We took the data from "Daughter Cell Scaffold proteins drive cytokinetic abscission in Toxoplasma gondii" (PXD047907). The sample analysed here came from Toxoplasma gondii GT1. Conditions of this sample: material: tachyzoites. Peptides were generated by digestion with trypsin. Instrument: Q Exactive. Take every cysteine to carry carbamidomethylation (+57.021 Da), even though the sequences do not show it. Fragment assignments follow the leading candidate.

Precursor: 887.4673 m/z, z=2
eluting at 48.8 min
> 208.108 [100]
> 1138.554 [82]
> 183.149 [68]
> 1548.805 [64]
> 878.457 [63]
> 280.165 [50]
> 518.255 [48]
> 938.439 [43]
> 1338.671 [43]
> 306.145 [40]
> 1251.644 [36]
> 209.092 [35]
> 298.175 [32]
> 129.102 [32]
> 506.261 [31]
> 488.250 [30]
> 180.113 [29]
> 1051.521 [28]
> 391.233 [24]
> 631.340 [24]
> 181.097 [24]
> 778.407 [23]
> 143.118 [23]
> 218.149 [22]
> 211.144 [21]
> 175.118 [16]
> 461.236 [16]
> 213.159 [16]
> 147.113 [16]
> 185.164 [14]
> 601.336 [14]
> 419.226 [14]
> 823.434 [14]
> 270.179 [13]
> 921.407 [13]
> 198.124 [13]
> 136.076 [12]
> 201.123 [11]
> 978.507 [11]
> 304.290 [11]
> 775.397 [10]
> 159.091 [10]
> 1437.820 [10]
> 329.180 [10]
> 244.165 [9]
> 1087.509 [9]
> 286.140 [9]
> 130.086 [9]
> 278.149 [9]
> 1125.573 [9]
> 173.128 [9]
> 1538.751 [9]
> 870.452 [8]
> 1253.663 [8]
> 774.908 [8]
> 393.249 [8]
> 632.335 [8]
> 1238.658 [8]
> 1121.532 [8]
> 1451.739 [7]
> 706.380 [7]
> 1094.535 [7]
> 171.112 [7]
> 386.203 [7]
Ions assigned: 147.113 is y1, 218.149 is y2, 461.236 is y4, 518.255 is y5, 631.340 is y6, 778.407 is y7, 938.439 is y8, 1051.521 is y9, 1138.554 is y10, 1251.644 is y11, 1338.671 is y12, 1548.805 is y14, 774.908 is y14^2, 823.434 is y15^2, 129.102 is y1-H2O, 130.086 is y1-NH3, 201.123 is y2-NH3, 329.180 is y3-H2O, 921.407 is y8-NH3, 1121.532 is y10-NH3, 208.108 is b2-H2O, 209.092 is b2-NH3, 306.145 is b3-NH3, 419.226 is b4-NH3, 506.261 is b5-NH3, 706.380 is b7-NH3, 978.507 is b9-H2O, 1125.573 is b10-H2O, 1238.658 is b11-H2O, 198.124 is a2, 878.457 is parent-H2O^2, 143.118 is int(LG-CO), 171.112 is int(LG), 183.149 is int(PL-CO), 211.144 is int(PL), 280.165 is int(PLS-H2O), 298.175 is int(PLS)
Proposed sequence: QPPLSLSLCFLGNEAK
ID confidence: very high, 99%
Mods: only the fixed ones
Formula: C79H128N20O24S
Precursor mass error: +3.9 ppm
Share of listed intensity explained: 76%
Cleavages seen: 13 of 15
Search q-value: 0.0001
Protein match: tRNA binding domain-containing protein (TGGT1_223140, S7UK62)
Location: 29-44
Organism: Toxoplasma gondii
Neutral mass: 1772.920 Da
Residues the ladder does not order: P3-L4, N13-E14